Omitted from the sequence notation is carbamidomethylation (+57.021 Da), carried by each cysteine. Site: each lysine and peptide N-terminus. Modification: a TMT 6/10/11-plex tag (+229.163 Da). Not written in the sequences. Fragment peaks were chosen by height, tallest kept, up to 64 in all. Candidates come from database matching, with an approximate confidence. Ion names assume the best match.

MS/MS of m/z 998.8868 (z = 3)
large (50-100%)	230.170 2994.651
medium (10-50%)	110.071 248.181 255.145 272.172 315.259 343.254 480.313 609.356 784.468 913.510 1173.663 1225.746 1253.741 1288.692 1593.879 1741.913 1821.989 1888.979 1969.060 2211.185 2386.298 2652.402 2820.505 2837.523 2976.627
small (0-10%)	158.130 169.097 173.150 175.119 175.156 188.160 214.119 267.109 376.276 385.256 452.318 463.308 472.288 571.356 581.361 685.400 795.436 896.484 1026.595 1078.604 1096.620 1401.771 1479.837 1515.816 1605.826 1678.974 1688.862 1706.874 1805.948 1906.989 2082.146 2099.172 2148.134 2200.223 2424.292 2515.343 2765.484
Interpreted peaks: 110.07 Imm-H | 175.12 y1 | 214.12 internal VN | 230.17 intact tag | 255.15 y2-NH3 | 267.11 internal HE | 272.17 y2 | 315.26 a1 | 343.25 b1 | 385.26 y3 | 452.32 a2 | 472.29 y4 | 480.31 b2 | 571.36 y5 | 581.36 a3 | 609.36 b3 | 685.40 y6 | 784.47 y7 | 795.44 b4 | 896.48 b5 | 913.51 y8 | 1026.60 y9 | 1173.66 y10 | 1225.75 a6 | 1253.74 b6 | 1288.69 y11 | 1401.77 y12 | 1479.84 b8 | 1515.82 y13 | 1593.88 b9 | 1741.91 y15 | 1821.99 b11 | 1969.06 b12 | 2082.15 b13 | 2099.17 y16 | 2200.22 y17 | 2211.19 b14 | 2386.30 y18 | 2424.29 b16 | 2515.34 y19 | 2652.40 y20 | 2994.65 prec
Proposed peptide: LHEWTKPENLDFIEVNVSLPR, 99%
Elemental formula: C132[13C]8H218N32[15N]2O38; Protein's organism: Homo sapiens; Order not shown by the fragments: P7-E8

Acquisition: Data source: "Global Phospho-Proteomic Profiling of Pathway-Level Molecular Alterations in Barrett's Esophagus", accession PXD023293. The sample originates from Homo sapiens. The digest was prepared with trypsin. The peptides were measured on Q Exactive HF-X. Where isotope peaks gave a fragment's charge, it was converted to its singly charged m/z.